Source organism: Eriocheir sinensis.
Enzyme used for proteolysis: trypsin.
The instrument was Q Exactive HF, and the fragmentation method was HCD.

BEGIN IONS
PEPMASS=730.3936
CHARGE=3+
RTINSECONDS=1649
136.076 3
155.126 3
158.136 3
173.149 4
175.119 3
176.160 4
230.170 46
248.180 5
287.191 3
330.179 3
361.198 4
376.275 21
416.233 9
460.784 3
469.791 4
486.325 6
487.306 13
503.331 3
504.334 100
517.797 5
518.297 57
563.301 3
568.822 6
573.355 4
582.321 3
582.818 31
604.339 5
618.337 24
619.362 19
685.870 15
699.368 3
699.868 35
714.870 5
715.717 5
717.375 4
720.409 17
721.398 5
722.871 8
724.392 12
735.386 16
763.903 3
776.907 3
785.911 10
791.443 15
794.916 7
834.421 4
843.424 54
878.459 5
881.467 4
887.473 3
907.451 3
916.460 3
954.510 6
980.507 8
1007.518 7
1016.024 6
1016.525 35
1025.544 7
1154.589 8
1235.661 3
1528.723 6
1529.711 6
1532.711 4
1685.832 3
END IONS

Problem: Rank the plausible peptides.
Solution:
- (tmt)-GEFK(tmt)DEAYATN(deam)QK(tmt) | 99%

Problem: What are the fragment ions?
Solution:
376.275	y1
504.334	y2
619.362	y3
720.409	y4
791.443	y5
954.510	y6
1025.544	y7
1154.589	y8
887.473	y11^2
287.191	b1
416.233	b2
563.301	b3
460.784	b4^2
518.297	b5^2
582.818	b6^2
1235.661	b7
618.337	b7^2
699.868	b8^2
735.386	b9^2
785.911	b10^2
1685.832	b11
843.424	b11^2
907.451	b12^2
486.325	y2-H2O
487.306	y2-NH3
776.907	b10-H2O^2
834.421	b11-H2O^2
724.392	p-H2O^3
136.076	imm(Y)
230.170	cleaved tag

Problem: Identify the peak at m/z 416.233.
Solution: Ion b2 is the peak at m/z 416.233: the first 2 residues (GE), charge 1+.

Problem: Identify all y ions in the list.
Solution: y1, y2, y3, y4, y5, y6, y7, y8 and y11.